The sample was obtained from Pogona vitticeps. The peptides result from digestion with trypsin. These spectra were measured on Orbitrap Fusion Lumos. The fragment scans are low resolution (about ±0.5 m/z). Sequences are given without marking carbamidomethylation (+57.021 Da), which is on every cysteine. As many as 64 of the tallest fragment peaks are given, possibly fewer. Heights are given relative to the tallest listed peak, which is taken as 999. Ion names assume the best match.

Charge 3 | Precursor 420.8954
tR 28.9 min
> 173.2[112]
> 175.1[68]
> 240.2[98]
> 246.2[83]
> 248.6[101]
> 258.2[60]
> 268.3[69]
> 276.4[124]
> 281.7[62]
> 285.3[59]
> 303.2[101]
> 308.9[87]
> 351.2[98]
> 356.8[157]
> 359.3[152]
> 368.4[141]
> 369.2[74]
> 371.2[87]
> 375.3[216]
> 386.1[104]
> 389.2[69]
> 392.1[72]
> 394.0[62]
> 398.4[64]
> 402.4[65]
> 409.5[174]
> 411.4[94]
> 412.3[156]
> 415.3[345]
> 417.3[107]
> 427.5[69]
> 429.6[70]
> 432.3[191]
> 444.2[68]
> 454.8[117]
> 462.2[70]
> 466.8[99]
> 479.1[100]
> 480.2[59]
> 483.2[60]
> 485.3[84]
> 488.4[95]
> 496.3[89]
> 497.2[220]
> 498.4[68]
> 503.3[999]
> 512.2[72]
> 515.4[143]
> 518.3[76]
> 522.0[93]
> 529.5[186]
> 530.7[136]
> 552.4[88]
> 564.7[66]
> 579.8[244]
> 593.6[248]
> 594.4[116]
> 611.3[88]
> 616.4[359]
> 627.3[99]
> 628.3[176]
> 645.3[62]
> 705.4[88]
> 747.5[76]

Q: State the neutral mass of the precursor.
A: Using (m/z − 1.00728) × 3, the mass is 1259.664 Da.

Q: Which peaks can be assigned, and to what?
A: 303.2 = y2 +RK, 432.3 = y3 +E, 503.3 = y4 +A, 616.4 = y5 +I, 308.9 = y5^2, 747.5 = y6 +M, 386.1 = b3 +QKE, 645.3 = b5 +QM, 285.3 = y2-H2O, 485.3 = y4-H2O, 496.3 = b4-H2O, 497.2 = b4-NH3, 627.3 = b5-H2O, 498.4 = b4-NH3+i

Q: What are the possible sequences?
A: QKEQMIAERK
Probability correct: 99%